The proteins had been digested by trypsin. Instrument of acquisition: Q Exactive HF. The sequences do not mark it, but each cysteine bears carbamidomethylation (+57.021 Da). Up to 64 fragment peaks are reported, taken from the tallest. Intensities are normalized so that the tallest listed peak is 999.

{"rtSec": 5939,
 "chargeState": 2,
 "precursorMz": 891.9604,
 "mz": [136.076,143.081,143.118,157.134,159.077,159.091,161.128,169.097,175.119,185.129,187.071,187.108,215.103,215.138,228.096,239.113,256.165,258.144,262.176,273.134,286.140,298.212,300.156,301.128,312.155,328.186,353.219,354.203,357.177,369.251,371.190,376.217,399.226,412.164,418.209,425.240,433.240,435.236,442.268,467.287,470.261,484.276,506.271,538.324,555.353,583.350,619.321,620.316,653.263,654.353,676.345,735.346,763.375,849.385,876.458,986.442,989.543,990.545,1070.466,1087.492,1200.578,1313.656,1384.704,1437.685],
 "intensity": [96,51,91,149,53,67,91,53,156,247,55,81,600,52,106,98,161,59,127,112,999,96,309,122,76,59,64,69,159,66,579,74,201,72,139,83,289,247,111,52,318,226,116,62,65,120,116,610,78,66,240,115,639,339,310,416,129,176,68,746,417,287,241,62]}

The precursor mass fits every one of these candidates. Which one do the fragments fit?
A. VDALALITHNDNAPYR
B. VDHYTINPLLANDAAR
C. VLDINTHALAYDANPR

(A)

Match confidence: high
Ion assignments: y1 = 175.12, y3 = 435.24, y4 = 506.27, y5 = 620.32, y6 = 735.35, y7 = 849.39, y8 = 986.44, y9 = 1087.49, y10 = 1200.58, y11 = 1313.66, y12 = 1384.70, b2 = 215.10, b3 = 286.14, b4 = 399.23, b5 = 470.26, b6 = 583.35, y3-NH3 = 418.21, y9-NH3 = 1070.47, a2 = 187.11, a3 = 258.14, a5 = 442.27, a6 = 555.35, int AL-CO = 157.13, int DA-CO = 159.08, int AP = 169.10, int AL = 185.13, int DA = 187.07, int IT = 215.14, int TH = 239.11, int ALA = 256.17, int LAL = 298.21, int DAL = 300.16, int ALAL = 369.25, imm(Y) = 136.08